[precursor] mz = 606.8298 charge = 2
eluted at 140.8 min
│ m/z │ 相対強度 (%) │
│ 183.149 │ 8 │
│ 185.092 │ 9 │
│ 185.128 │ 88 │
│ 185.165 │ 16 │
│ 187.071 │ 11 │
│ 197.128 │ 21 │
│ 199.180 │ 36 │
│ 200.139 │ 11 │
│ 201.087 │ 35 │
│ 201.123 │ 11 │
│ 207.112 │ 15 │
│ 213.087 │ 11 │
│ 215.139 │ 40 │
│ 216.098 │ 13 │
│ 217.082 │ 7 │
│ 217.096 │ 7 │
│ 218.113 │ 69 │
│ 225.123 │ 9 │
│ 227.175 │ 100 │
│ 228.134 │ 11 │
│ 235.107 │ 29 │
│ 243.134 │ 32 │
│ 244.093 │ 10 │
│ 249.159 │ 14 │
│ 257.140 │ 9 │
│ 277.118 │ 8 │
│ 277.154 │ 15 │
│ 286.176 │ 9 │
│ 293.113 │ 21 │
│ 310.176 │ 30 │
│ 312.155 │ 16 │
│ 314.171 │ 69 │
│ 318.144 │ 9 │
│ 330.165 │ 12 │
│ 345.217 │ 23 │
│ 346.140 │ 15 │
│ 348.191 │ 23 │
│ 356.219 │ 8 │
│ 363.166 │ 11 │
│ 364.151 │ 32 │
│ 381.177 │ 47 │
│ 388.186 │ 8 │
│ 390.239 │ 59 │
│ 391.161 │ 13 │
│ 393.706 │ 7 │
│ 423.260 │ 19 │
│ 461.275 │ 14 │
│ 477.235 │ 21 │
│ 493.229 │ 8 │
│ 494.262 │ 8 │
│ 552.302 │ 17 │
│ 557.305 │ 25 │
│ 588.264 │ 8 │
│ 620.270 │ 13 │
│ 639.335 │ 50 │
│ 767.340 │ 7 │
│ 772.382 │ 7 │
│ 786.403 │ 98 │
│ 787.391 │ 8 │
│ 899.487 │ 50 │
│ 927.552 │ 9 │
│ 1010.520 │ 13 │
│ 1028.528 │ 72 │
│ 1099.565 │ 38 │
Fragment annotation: y2 = 310.176, y3 = 423.260, y4 = 552.302, y5 = 639.335, y6 = 786.403, y6^2 = 393.706, y7 = 899.487, y8 = 1028.528, y9 = 1099.565, b2 = 185.128, b3 = 314.171, y8-H2O = 1010.520, b7-H2O = 772.382, a3 = 286.176, internal-SEL-H2O = 312.155, internal-SEL = 330.165, internal-FSE-H2O = 346.140, internal-IFS = 348.191, internal-FSE = 364.151, internal-EIFS = 477.235, internal-SELY = 493.229
What it could be: {"LAEIFSELYK": "near certain"}
PTMs: none
Calculated mass: 1211.6438 Da
Mass error: +1.0 ppm
Share of listed intensity explained: 45%
Organism: Chlorobaculum tepidum
Measured neutral mass: 1211.645 Da
Order taken from the database: Y9-K10

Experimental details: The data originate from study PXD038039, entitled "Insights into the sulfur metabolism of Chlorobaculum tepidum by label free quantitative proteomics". Sample from Chlorobaculum tepidum TLS. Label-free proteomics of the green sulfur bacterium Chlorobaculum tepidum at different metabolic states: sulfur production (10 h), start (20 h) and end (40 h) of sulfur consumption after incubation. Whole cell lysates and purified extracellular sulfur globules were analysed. Lysis in S-TRAP buffer, TCEP/IAA, S-TRAP digestion, C18 desalting; nanoLC (C18, 45 min gradient for globules, 180 min for cells) on Orbitrap Fusion Lumos, DDA, HCD. Sample details: material: whole cell lysate; time: 20 hours post incubation. The sample was digested using trypsin. The peptide ions were fragmented by HCD.